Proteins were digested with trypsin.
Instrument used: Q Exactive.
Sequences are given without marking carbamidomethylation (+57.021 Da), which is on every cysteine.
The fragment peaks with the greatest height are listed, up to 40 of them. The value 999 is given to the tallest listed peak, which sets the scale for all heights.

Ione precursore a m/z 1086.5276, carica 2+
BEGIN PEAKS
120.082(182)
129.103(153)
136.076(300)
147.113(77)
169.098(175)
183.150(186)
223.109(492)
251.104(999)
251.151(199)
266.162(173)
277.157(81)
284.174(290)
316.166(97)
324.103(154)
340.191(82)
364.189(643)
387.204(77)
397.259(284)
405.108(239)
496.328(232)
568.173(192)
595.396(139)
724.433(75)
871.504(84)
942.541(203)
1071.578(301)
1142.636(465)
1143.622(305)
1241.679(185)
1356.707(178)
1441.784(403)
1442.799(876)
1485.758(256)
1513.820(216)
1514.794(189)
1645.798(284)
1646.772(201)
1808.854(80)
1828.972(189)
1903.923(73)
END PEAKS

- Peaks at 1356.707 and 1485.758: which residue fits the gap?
  Gap of 129.051 observed, consistent with residue mass 129.043 for glutamate (E).

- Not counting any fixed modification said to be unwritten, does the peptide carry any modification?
  No.

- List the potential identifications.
  SYLYCEDVAEAFEVVLHK, probability 0.99

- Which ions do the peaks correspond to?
  120.082 (immonium F), 129.103 (y1-H2O), 136.076 (immonium Y), 147.113 (y1), 223.109 (a2), 251.104 (b2), 251.151 (int LH), 266.162 (y2-H2O), 277.157 (int YL), 284.174 (y2), 324.103 (int YC), 364.189 (b3), 397.259 (y3), 405.108 (int CED), 496.328 (y4), 568.173 (int YCED), 595.396 (y5), 724.433 (y6), 871.504 (y7), 942.541 (y8), 1071.578 (y9), 1142.636 (y10), 1241.679 (y11), 1356.707 (y12), 1485.758 (y13), 1645.798 (y14), 1808.854 (y15), 1903.923 (y16-H2O)

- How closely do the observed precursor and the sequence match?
  Referenced to the computed m/z of 1086.5195, the error is +7.4 ppm.

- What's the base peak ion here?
  Ion: b2. m/z: 251.104. Corresponds to the first 2 residues (SY), charge 1+.

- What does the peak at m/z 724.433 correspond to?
  The annotation at m/z 724.433 is y6, which stands for the last 6 residues (EVVLHK), charge 1+.